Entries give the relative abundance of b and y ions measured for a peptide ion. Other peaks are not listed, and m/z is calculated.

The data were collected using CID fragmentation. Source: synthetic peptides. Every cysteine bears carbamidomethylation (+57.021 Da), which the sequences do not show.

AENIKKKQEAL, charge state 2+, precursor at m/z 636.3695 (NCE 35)
315.13|0.290 [b3]
332.18|0.060 [y3]
428.21|0.160 [b4]
470.78|0.100 [b8(2+)]
535.30|0.250 [b9(2+)]
536.33|0.450 [y9(2+)]
556.31|0.520 [b5]
570.82|1.000 [b10(2+)]
588.34|0.040 [y5]
600.85|0.070 [y10(2+)]
684.40|0.030 [b6]
716.43|0.190 [y6]
812.50|0.020 [b7]
844.53|0.360 [y7]
940.56|0.120 [b8]

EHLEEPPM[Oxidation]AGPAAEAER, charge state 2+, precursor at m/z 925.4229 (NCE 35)
375.20|0.020 [y3]
380.19|0.030 [b3]
504.24|0.020 [y4]
509.24|0.030 [b4]
575.28|0.040 [y5]
602.77|0.010 [b11(2+)]
606.79|0.080 [y12(2+)]
638.28|0.270 [b5]
671.31|0.020 [y13(2+)]
735.33|0.020 [b6]
743.37|0.050 [y7]
792.37|0.040 [y15(2+)]
800.39|0.100 [y8]
832.38|0.020 [b7]
860.90|0.030 [y16(2+)]
871.43|0.040 [y9]
979.42|0.010 [b8]
1050.46|0.040 [b9]
1107.48|0.020 [b10]
1115.52|0.060 [y11]
1212.57|1.000 [y12]
1275.57|0.010 [b12]
1341.61|0.130 [y13]
1346.60|0.010 [b13]
1470.65|0.070 [y14]
1475.65|0.020 [b14]
1583.74|0.050 [y15]
1675.73|0.010 [b16]

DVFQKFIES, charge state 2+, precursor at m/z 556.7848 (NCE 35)
215.10|0.110 [b2]
235.09|0.140 [y2]
348.18|0.040 [y3]
362.17|0.070 [b3]
439.74|0.070 [b7(2+)]
449.74|0.690 [y7(2+)]
490.23|0.260 [b4]
495.24|0.130 [y4]
499.27|0.010 [y8(2+)]
504.26|1.000 [b8(2+)]
618.32|0.050 [b5]
623.34|0.130 [y5]
751.40|0.170 [y6]
765.39|0.110 [b6]
878.48|0.710 [b7]
898.47|0.360 [y7]
1007.52|0.260 [b8]

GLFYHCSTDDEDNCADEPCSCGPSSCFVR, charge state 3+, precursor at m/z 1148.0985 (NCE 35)
421.26|0.020 [y3]
535.23|0.030 [y9(2+)]
581.29|0.090 [y4]
598.74|0.010 [b10(2+)]
618.30|0.030 [b5]
658.76|0.020 [y11(2+)]
668.32|0.140 [y5]
707.29|1.000 [y12(2+)]
755.35|0.040 [y6]
771.81|0.060 [y13(2+)]
777.79|0.010 [b13(2+)]
778.33|0.020 [b6]
829.32|0.050 [y14(2+)]
852.40|0.280 [y7]
857.81|0.070 [b14(2+)]
864.84|0.050 [y15(2+)]
865.37|0.060 [b7]
893.33|0.040 [b15(2+)]
909.42|0.530 [y8]
944.86|0.120 [y16(2+)]
950.84|0.160 [b16(2+)]
966.41|0.040 [b8]
1001.88|0.100 [y17(2+)]
1015.36|0.280 [b17(2+)]
1059.39|0.070 [y18(2+)]
1063.89|0.070 [b18(2+)]
1069.46|0.240 [y9]
1081.44|0.110 [b9]
1123.91|0.060 [y19(2+)]
1156.49|0.220 [y10]
1181.43|0.040 [y20(2+)]
1187.42|0.030 [b20(2+)]
1196.47|0.090 [b10]
1267.44|0.220 [b21(2+)]
1289.46|0.030 [y22(2+)]
1295.95|0.090 [b22(2+)]
1316.52|0.070 [y11]
1325.51|0.100 [b11]
1332.98|0.020 [y23(2+)]
1344.47|0.030 [b23(2+)]
1387.99|0.040 [b24(2+)]
1413.00|0.020 [y24(2+)]
1413.57|0.740 [y12]
1431.50|0.060 [b25(2+)]
1440.54|0.120 [b12]
1481.53|0.040 [y25(2+)]
1511.52|0.070 [b26(2+)]
1542.61|0.120 [y13]
1554.58|0.080 [b13]
1585.05|0.050 [b27(2+)]
1634.59|0.180 [b28(2+)]
1657.64|0.060 [y14]
1714.61|0.060 [b14]
1728.68|0.020 [y15]
1785.65|0.080 [b15]
1900.67|0.100 [b16]

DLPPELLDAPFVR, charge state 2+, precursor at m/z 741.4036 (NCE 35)
518.31|0.040 [y4]
589.35|0.020 [y5]
627.35|1.000 [y11(2+)]
665.35|0.030 [b6]
704.37|0.040 [y6]
778.43|0.020 [b7]
817.46|0.030 [y7]
893.46|0.010 [b8]
964.50|0.030 [b9]
1156.64|0.030 [y10]

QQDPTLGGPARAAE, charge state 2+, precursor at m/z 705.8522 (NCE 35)
219.10|0.048 [y2]
257.12|0.032 [b2]
290.13|0.032 [y3]
372.15|0.081 [b3]
446.24|0.161 [y4]
469.20|0.048 [b4]
471.75|0.016 [y10(2+)]
517.27|0.065 [y5]
520.28|0.242 [y11(2+)]
561.29|0.097 [b11(2+)]
570.25|0.032 [b5]
577.79|0.129 [y12(2+)]
596.81|0.194 [b12(2+)]
614.33|0.306 [y6]
632.33|0.919 [b13(2+)]
641.82|0.226 [y13(2+)]
671.35|0.387 [y7]
683.34|0.403 [b6]
728.37|1.000 [y8]
740.36|0.065 [b7]
797.38|0.065 [b8]
841.45|0.226 [y9]
942.50|0.048 [y10]
965.47|0.032 [b10]
1039.55|0.564 [y11]
1121.57|0.048 [b11]
1154.58|0.242 [y12]

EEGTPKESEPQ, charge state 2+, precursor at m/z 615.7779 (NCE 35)
244.13|0.710 [y2]
259.09|0.020 [b2]
373.17|0.010 [y3]
407.70|0.070 [y7(2+)]
417.16|0.090 [b4]
460.20|0.010 [y4]
486.74|0.020 [y9(2+)]
514.21|0.010 [b5]
542.74|0.050 [b10(2+)]
551.26|0.020 [y10(2+)]
589.25|0.060 [y5]
717.34|0.020 [y6]
771.35|0.010 [b7]
814.39|1.000 [y7]
858.38|0.030 [b8]
915.44|0.020 [y8]
972.46|0.110 [y9]
987.43|0.630 [b9]

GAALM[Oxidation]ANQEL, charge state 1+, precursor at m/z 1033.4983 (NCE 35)
460.22|0.060 [b5]
503.25|0.030 [y4]
531.26|0.090 [b6]
574.28|0.080 [y5]
645.30|0.130 [b7]
721.32|0.150 [y6]
773.36|0.260 [b8]
834.40|0.150 [y7]
902.40|1.000 [b9]
905.44|0.140 [y8]

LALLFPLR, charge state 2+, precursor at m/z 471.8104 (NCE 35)
185.13|0.160 [b2]
298.21|0.330 [b3]
379.75|0.360 [y6(2+)]
385.26|0.320 [y3]
411.30|0.500 [b4]
415.27|0.020 [y7(2+)]
532.32|1.000 [y4]
558.36|0.200 [b5]
645.41|0.380 [y5]
758.49|0.360 [y6]
829.53|0.020 [y7]

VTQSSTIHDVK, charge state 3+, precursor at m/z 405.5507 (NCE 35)
147.11|0.020 [y1]
201.12|0.210 [b2]
246.18|0.380 [y2]
249.64|0.020 [y4(2+)]
356.70|0.010 [y6(2+)]
361.21|0.020 [y3]
443.74|0.150 [y8(2+)]
485.24|0.390 [b9(2+)]
498.27|0.240 [y4]
507.76|1.000 [y9(2+)]
534.77|0.010 [b10(2+)]
558.29|0.380 [y10(2+)]
886.46|0.010 [y8]